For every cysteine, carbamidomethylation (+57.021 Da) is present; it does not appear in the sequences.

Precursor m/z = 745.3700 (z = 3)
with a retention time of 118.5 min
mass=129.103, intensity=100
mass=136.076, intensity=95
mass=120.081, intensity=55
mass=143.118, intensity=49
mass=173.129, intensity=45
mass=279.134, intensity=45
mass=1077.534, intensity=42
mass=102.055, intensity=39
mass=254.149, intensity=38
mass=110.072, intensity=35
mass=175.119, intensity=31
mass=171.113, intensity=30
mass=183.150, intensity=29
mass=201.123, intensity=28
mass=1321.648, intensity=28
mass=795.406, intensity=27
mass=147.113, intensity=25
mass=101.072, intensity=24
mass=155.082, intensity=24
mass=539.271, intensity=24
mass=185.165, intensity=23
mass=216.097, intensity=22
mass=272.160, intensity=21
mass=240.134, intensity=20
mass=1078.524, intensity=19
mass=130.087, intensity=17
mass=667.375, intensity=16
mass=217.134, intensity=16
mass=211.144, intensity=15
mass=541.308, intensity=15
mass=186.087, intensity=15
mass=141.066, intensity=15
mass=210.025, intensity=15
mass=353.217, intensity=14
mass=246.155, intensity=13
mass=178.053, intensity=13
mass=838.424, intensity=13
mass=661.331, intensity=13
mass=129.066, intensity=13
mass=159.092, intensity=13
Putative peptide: AVTVYTNYPFPGETFNREK selected as M+1 (probable, 90%)
Modifications: none
Molecular formula: C103H149N25O31
Theoretical neutral mass: 2232.0851 Da
Intensity explained: 52%
Backbone bonds with an ion: 5 of 18
Source protein: Glycogen debranching enzyme (AGL, P35573)
Position in protein: 43-61
Residues the ladder does not order: A1-V2, V4-Y8, P9-F10, P11-E18
Annotation: y1-H2O = 129.10, Imm-Y = 136.08, Imm-F = 120.08, a2 = 143.12, y9 = 1077.53, Imm-E = 102.06, b3-H2O = 254.15, b2 = 171.11, y11 = 1321.65, y1 = 147.11, y9 2+ = 539.27, b3 = 272.16, y1-NH3 = 130.09, b4-H2O = 353.22, y11 2+ = 661.33

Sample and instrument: The sample is from Homo sapiens. The sample: material: peripheral blood mononuclear cells; treatment: inflammatory stimulation; extract: cytoplasmic protein fraction; method: Q Exactive, shotgun LC-MS/MS. Proteolytic enzyme: trypsin. The fragments were produced by HCD.